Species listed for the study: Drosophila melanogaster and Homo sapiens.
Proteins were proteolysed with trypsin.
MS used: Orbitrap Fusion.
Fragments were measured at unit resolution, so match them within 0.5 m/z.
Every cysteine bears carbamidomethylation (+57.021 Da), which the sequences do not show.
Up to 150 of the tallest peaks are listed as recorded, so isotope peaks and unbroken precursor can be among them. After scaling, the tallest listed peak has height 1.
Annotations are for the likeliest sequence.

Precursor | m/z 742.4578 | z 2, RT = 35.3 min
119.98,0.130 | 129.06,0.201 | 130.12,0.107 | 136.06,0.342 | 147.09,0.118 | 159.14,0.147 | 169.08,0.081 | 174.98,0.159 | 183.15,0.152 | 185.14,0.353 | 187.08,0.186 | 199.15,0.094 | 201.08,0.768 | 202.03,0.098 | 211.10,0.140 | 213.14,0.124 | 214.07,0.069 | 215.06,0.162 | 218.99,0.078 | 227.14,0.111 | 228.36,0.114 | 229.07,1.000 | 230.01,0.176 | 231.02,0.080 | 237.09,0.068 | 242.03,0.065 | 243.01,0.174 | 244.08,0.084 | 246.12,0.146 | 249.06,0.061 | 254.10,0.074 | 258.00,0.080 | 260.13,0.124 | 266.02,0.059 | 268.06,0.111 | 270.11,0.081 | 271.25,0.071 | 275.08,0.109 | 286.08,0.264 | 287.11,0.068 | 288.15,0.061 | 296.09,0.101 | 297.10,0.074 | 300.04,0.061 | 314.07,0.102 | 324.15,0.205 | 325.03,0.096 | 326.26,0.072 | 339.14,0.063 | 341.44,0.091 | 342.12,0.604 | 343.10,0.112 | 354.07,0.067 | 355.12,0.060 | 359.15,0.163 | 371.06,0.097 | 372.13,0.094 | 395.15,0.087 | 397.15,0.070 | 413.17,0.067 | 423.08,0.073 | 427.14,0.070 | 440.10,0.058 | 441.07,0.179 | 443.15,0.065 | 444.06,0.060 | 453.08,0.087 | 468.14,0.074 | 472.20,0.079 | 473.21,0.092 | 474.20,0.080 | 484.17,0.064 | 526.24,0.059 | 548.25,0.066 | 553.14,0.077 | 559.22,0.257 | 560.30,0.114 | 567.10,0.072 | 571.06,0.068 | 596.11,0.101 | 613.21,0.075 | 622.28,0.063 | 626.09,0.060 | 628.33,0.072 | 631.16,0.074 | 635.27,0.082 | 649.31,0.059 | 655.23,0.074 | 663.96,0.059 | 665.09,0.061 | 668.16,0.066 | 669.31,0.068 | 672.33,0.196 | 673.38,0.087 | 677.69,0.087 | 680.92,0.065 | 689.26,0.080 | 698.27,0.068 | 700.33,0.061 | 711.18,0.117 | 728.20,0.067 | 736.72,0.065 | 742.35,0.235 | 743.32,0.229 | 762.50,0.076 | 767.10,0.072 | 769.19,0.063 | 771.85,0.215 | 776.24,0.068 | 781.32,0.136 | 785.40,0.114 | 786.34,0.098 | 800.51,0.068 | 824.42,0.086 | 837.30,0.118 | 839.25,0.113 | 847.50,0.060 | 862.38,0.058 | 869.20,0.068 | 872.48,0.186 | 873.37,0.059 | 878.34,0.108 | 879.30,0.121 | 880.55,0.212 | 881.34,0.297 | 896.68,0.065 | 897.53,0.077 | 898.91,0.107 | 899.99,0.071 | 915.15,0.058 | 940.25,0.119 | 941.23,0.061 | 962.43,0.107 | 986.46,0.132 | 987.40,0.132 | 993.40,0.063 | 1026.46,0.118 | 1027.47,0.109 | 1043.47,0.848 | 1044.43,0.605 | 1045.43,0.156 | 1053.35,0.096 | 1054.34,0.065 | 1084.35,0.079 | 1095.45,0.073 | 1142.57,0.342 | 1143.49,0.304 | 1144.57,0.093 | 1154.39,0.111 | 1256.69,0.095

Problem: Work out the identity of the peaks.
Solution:
147.09 → y1+ +K
246.12 → y2+ +V
359.15 → y3+ +L
472.20 → y4+ +L
559.22 → y5+ +S
672.33 → y6+ +I
785.40 → y7+ +I
872.48 → y8+ +S
986.46 → y9+ +N
1043.47 → y10+ +G
1142.57 → y11+ +V
628.33 → y12++ +L
229.07 → b2+ +EV
342.12 → b3+ +L
441.07 → b4+ +V
1026.46 → y10-NH3+
324.15 → b3-H2O+
423.08 → b4-H2O+
201.08 → a2+
314.07 → a3+
413.17 → a4+
560.30 → y5+ isotope
673.38 → y6+ isotope
873.37 → y8+ isotope
1044.43 → y10+ isotope
1143.49 → y11+ isotope

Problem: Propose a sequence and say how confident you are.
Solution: EVLVGNSIISLLVK (0.99)